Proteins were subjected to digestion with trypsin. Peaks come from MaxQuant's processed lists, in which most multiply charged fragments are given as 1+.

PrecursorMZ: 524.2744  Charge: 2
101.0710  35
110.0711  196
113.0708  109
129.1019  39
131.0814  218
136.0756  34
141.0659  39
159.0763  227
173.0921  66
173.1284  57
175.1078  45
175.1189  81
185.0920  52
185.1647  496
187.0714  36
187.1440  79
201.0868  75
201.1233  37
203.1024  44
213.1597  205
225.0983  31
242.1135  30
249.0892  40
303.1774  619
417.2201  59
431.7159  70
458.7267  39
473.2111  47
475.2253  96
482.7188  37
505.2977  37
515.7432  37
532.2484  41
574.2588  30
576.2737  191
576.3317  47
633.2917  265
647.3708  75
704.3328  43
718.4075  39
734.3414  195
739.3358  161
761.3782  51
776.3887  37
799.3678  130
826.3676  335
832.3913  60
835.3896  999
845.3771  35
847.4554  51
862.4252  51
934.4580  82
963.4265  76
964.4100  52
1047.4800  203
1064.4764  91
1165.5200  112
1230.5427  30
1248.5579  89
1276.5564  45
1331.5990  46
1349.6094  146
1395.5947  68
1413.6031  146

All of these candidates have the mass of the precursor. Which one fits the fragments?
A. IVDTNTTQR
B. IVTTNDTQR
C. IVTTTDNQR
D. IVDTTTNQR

Answer: C, IVTTTDNQR. b and y ion matches: 5 for A, 7 for B, 9 for C and 6 for D.

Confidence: 0.99
Annotated peaks: 175.1189 is y1, 303.1774 is y2, 417.2201 is y3, 532.2484 is y4, 633.2917 is y5, 734.3414 is y6, 835.3896 is y7, 934.4580 is y8, 213.1597 is b2, 458.7267 is y8-H2O++, 185.1647 is a2, 173.1284 is internal VT-CO, 175.1078 is internal TT-CO, 185.0920 is internal TT-H2O, 201.1233 is internal VT, 203.1024 is internal TT, 101.0710 is imm(Q)